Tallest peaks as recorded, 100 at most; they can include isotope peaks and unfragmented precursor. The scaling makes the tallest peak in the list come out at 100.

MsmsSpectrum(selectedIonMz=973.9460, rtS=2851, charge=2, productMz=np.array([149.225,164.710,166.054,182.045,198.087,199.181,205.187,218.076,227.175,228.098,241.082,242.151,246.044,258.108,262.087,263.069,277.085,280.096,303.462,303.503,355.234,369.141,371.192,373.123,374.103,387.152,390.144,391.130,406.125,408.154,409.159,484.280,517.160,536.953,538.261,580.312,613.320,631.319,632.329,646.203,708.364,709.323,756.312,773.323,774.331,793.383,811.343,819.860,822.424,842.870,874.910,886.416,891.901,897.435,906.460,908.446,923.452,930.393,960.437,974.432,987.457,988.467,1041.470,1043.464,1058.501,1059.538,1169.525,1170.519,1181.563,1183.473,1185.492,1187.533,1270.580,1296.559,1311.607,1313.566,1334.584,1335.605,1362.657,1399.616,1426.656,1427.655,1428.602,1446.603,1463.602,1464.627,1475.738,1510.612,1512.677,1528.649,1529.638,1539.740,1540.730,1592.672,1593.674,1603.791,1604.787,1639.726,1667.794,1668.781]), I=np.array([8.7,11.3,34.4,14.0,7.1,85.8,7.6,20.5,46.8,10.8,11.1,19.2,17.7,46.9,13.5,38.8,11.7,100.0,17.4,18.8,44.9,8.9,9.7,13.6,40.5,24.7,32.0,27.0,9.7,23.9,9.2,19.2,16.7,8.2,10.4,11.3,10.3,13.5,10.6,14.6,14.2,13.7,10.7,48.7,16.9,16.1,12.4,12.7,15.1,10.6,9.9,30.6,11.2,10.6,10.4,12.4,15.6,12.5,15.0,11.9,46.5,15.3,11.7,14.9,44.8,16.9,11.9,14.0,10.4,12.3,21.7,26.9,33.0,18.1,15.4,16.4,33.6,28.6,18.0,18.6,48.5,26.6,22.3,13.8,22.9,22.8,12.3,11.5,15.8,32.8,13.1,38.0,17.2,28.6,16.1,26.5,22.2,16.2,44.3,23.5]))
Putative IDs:
1. LLQEEM[+15.9949]EATLHDIQNM[+15.9949] (confidence 0.99)
Molecular formula: C80H131N21O31S2 | Precursor error: +0.7 ppm | Backbone bonds with an ion: 14 of 15 | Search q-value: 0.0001
Labelled peaks: 166.054 y(1), 280.096 y(2), 408.154 y(3), 773.323 y(6), 886.416 y(7), 987.457 y(8), 1058.501 y(9), 1187.533 y(10), 1334.584 y(11), 1463.602 y(12), 1592.672 y(13), 227.175 b(2), 355.234 b(3), 484.280 b(4), 613.320 b(5), 960.437 b(8), 1311.607 b(11), 1426.656 b(12), 1539.740 b(13), 1667.794 b(14), 262.087 y(2)-H2O, 263.069 y(2)-NH3, 390.144 y(3)-H2O, 391.130 y(3)-NH3, 709.323 y(6)-CH4SO, 1041.470 y(9)-NH3, 1169.525 y(10)-H2O, 1170.519 y(10)-NH3, 1270.580 y(11)-CH4SO, 1399.616 y(12)-CH4SO, 1446.603 y(12)-NH3, 1043.464 b(9)-H2O, 1362.657 b(12)-CH4SO, 1475.738 b(13)-CH4SO, 1603.791 b(14)-CH4SO, 199.181 a(2), 242.151 internal LQ, 258.108 internal QE, 277.085 internal EM[+15.9949], 369.141 internal QEE-H2O, 371.192 internal LQE, 387.152 internal QEE, 406.125 internal EEM[+15.9949], 409.159 y(3) M+1, 774.331 y(6) M+1, 988.467 y(8) M+1, 1427.655 b(12) M+1, 1540.730 b(13) M+1, 1593.674 y(13) M+1, 1604.787 b(14)-CH4SO M+1

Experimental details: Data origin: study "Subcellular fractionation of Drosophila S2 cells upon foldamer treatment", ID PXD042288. Sample source (organism): Drosophila melanogaster. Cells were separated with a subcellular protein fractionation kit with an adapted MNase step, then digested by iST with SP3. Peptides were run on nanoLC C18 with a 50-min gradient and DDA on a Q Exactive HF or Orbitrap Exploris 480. Sample conditions: material: cultured cells; medium: Schneider's Drosophila medium; time: 48 h. For digestion, trypsin was used. Recorded with HCD fragmentation (instrument: Q Exactive HF).